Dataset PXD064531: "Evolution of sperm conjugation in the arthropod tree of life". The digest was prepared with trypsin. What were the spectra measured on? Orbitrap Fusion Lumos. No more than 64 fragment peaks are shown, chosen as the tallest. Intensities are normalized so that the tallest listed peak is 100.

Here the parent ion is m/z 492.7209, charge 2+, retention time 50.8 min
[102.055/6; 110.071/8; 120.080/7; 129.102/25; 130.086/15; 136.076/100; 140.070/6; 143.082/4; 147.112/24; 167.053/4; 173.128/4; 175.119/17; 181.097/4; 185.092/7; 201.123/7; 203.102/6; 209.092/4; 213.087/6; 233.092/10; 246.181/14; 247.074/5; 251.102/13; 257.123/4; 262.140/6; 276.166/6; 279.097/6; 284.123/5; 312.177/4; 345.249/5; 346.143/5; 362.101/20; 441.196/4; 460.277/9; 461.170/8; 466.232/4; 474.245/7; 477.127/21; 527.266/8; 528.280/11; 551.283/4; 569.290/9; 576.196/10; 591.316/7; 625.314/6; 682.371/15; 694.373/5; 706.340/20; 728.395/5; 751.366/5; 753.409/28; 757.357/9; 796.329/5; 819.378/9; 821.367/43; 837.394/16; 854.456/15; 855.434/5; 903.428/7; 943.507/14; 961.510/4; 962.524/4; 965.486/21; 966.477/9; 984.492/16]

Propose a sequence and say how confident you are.
1. YDDMDVVK - 99%

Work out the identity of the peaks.
136.08 [imm. Y]; 821.37 [y7]; 129.10 [y1-H2O]; 147.11 [y1]; 477.13 [int. DDMD]; 706.34 [y6]; 362.10 [int. DDM]; 130.09 [y1-NH3]; 246.18 [y2]; 251.10 [a2]; 460.28 [y4]; 461.17 [int. DMDV]; 591.32 [y5]; 279.10 [b2]; 346.14 [int. MDV]; 345.25 [y3]

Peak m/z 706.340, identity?
m/z 706.340 = y6; the last 6 residues (DMDVVK), charge 1+.

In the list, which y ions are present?
y1, y2, y3, y4, y5, y6 and y7.

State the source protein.
Uncharacterized protein (g.10496, A0A1B6FNT3, Cuerna arida), residues 212 to 219.